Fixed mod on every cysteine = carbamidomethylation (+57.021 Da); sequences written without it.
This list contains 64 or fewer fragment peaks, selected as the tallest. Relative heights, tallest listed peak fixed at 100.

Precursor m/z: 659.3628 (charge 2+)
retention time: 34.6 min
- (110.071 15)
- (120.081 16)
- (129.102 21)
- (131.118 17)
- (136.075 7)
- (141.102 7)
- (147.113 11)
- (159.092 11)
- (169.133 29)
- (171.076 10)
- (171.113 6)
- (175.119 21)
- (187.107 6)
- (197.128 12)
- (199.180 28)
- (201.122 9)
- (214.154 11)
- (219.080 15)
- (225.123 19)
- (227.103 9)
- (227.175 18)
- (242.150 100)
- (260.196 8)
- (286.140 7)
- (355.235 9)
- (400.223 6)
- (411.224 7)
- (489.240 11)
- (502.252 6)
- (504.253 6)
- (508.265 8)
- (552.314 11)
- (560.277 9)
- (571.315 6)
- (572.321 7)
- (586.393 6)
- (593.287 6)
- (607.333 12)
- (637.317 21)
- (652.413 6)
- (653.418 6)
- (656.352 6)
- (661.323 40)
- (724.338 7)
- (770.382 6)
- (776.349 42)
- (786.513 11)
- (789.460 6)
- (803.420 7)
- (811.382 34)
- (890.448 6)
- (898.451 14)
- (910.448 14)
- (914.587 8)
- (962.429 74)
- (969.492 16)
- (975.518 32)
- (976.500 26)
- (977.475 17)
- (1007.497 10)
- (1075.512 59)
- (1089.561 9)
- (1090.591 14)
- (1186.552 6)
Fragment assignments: y(1) +R (175.12) | y(7) (789.46) | y(9) +GE (975.52) | y(10)(2+) +K (552.31) | b(4) (400.22) | y(5)-NH3 (572.32) | a(2) (187.11) | imm. F (120.08)
Best candidate: DVKGESLFLGPR (90%)
Precursor error: +1.7 ppm | Backbone bonds with an ion: 5 of 11 | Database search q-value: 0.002 | From protein: Tumor-associated calcium signal transducer 2 (TACSTD2, F1MSN2) | Position in protein: 225-236 | Protein's organism: Bos taurus | Neutral mass: 1316.711 Da
Apparently also in the isolation window: LWAHVYAGAPVSSPEYTK (3+), giving y(1) (147.11) | y(3) (411.22) | b(4) (508.27) | b(5) (607.33) | y(5) (637.32) | y(7) (811.38) | b(8) (898.45) | y(8) (910.45) | b(9) (969.49) | y(9) (1007.50)

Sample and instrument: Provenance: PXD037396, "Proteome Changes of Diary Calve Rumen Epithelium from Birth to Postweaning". The sample was obtained from Bos taurus. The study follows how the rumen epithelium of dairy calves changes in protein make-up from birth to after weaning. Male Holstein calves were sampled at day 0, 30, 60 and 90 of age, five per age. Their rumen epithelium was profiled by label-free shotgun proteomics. Experimental condition: strain: Holstein; material: rumen epithelium. Enzyme: trypsin. Fragmentation: HCD; instrument: Q Exactive HF.